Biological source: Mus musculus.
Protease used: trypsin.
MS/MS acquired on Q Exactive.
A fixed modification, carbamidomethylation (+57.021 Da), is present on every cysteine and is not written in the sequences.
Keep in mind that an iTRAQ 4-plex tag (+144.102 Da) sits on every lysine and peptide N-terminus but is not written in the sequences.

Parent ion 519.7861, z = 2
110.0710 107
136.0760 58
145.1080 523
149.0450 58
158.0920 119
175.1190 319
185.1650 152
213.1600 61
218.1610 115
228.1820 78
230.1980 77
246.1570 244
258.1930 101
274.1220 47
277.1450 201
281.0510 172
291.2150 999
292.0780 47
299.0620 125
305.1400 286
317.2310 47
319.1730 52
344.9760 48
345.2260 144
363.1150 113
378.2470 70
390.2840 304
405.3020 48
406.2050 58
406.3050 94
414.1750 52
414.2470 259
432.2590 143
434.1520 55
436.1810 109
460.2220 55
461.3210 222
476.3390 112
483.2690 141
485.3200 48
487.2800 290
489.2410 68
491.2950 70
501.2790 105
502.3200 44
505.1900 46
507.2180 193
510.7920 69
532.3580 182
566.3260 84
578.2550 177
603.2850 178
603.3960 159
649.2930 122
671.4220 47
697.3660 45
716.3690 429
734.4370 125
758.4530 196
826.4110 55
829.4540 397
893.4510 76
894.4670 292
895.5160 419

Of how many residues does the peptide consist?
7 amino acid residues.

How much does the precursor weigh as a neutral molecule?
Applying (m/z − 1.00728) × 2 yields 1037.558 Da.

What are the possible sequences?
CMAAAVK (0.99)

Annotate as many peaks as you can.
cleaved tag (145.1080); int MAA (274.1220); a1 (277.1450); y1 (291.2150); b1 (305.1400); y2 (390.2840); b2 (436.1810); y3 (461.3210); b3 (507.2180); y4 (532.3580); b4 (578.2550); y5 (603.3960); b5 (649.2930); y6 (734.4370)

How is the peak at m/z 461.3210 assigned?
The ion y3 accounts for m/z 461.3210: the last 3 residues (AVK), charge 1+.

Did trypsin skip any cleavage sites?
Zero missed sites.

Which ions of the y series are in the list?
y1, y2, y3, y4, y5 and y6.